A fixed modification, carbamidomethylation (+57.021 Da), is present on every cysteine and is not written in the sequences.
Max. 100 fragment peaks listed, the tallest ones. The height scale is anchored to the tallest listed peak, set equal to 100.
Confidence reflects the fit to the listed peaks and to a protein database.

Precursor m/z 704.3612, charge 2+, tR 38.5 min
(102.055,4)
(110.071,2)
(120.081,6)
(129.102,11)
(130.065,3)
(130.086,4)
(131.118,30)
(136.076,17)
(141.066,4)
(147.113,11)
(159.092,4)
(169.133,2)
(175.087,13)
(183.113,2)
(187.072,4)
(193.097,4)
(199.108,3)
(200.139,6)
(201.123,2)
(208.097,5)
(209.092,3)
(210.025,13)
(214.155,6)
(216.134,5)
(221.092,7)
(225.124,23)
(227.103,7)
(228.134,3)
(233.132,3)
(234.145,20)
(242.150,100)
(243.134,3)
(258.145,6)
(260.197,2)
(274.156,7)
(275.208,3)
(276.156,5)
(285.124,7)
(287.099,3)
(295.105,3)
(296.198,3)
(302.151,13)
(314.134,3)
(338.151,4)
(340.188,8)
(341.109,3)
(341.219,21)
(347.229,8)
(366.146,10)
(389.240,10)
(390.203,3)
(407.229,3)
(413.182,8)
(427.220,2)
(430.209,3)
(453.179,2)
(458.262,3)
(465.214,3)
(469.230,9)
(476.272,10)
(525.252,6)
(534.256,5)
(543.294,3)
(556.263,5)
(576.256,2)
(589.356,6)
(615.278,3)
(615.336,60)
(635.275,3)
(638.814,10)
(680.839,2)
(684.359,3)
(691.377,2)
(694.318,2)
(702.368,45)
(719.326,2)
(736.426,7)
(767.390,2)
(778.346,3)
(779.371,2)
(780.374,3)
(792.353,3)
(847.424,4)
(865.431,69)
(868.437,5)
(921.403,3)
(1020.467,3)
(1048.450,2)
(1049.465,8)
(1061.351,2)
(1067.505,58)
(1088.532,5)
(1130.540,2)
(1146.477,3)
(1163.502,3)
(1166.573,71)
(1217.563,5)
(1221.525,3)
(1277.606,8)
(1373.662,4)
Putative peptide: LQVW(+15.99)YSPELEK, probability 90%
Mods: oxidation on W4; Elemental formula: C66H98N14O20; Calculated monoisotopic mass: 1406.7082 Da; Mass error: -0.2 ppm; Bond coverage: 8 of 10; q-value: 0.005; Order taken from the database: L1-Q2, P7-E8
What each peak is: {"102.055": "immonium E", "129.102": "y1-18", "130.086": "y1-17", "136.076": "immonium Y", "147.113": "y1", "159.092": "immonium W", "199.108": "int PE-28", "200.139": "int QV-28", "209.092": "int PE-18", "214.155": "a2", "225.124": "b2-17", "227.103": "int PE", "228.134": "int QV", "242.150": "b2", "243.134": "int EL", "258.145": "y2-18", "274.156": "int VW(+15.99)-28", "276.156": "y2", "302.151": "int VW(+15.99)", "314.134": "int SPE", "338.151": "int W(+15.99)Y-28", "340.188": "int PEL", "341.219": "b3", "366.146": "int W(+15.99)Y", "389.240": "y3", "427.220": "int SPEL", "430.209": "int QVW(+15.99)", "453.179": "int W(+15.99)YS", "465.214": "int VW(+15.99)Y", "469.230": "int PELE", "525.252": "y8-18^2", "534.256": "y8^2", "543.294": "b4", "615.336": "y5", "638.814": "y10-18^2", "684.359": "y6-18", "702.368": "y6", "847.424": "y7-18", "865.431": "y7", "1067.505": "y8", "1166.573": "y9", "1277.606": "y10-17"}

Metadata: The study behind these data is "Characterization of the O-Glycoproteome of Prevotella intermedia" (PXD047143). Source organism: Prevotella intermedia ATCC 25611 = DSM 20706. Sample details: strain: ATCC 25611. The digest was prepared with trypsin. For these measurements the instrument was Orbitrap Fusion Lumos.